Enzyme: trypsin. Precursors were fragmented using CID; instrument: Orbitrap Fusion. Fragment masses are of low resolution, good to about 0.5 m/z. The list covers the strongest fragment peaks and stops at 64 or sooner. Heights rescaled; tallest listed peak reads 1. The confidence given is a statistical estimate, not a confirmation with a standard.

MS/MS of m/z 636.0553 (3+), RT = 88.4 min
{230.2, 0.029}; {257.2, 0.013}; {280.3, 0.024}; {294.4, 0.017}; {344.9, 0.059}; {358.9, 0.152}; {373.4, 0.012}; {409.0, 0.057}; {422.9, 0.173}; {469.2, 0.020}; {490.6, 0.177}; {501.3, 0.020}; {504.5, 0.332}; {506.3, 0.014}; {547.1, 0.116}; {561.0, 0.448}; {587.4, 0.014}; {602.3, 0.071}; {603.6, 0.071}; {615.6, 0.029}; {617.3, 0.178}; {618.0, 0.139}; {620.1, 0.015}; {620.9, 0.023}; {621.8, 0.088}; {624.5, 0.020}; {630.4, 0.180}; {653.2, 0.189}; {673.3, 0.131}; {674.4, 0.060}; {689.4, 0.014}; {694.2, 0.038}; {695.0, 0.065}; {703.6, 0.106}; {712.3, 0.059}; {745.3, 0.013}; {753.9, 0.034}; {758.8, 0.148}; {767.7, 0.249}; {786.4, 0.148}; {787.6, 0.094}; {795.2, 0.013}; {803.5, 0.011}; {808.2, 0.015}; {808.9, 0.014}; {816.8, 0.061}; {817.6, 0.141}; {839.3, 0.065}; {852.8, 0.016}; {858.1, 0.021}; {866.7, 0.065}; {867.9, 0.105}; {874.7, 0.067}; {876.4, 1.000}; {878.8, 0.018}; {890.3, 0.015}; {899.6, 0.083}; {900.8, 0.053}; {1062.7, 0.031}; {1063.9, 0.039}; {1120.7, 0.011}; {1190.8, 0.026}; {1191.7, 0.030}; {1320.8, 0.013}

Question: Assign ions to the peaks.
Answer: 501.3 (y4) | 602.3 (y5) | 673.3 (y6) | 786.4 (y7) | 899.6 (y8) | 1062.7 (y9) | 1190.8 (y10) | 358.9 (b2++) | 422.9 (b3++) | 504.5 (b4++) | 561.0 (b5++) | 617.3 (b6++) | 653.2 (b7++) | 703.6 (b8++) | 767.7 (b9++) | 816.8 (b10++) | 866.7 (b11++) | 758.8 (b9-H2O++ or b9-NH3++) | 630.4 (parent-H2O+++) | 674.4 (y6 isotope) | 787.6 (y7 isotope)

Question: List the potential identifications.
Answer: (tmt)-K(tmt)EQYLLATQVVR
Estimated confidence: 99%

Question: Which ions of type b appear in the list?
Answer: b2, b3, b4, b5, b6, b7, b8, b9, b10 and b11.